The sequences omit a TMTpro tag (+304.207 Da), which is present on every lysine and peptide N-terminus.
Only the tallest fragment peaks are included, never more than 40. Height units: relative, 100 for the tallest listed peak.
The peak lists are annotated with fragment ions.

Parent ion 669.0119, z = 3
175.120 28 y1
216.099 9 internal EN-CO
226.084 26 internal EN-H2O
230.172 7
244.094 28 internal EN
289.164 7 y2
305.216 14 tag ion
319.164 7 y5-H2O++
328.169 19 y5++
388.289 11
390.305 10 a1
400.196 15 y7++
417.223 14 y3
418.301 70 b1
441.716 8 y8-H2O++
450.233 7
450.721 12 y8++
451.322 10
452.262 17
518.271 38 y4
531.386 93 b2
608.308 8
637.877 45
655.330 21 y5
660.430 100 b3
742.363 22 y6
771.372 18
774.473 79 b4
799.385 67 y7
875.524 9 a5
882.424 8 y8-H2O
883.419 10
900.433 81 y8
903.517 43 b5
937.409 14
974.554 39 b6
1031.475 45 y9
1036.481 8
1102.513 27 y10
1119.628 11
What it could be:
* LLENEAMTGSHTQNR	99%
PTMs: only the fixed ones; Formula: C76[13C]7H138N24[15N]2O29S; Precursor error: +6.0 ppm; Share of listed intensity explained: 85%; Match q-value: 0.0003; Protein: Leishmanolysin-like peptidase (Lmln, Q8BMN4); Protein positions: 372-386

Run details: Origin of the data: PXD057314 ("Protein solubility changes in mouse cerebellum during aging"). Sample from Mus musculus. Sample details: run type: fraction series; material: cerebellum; fraction: 64. The peptides result from digestion with trypsin. Fragmentation: HCD; instrument: Orbitrap Exploris 480.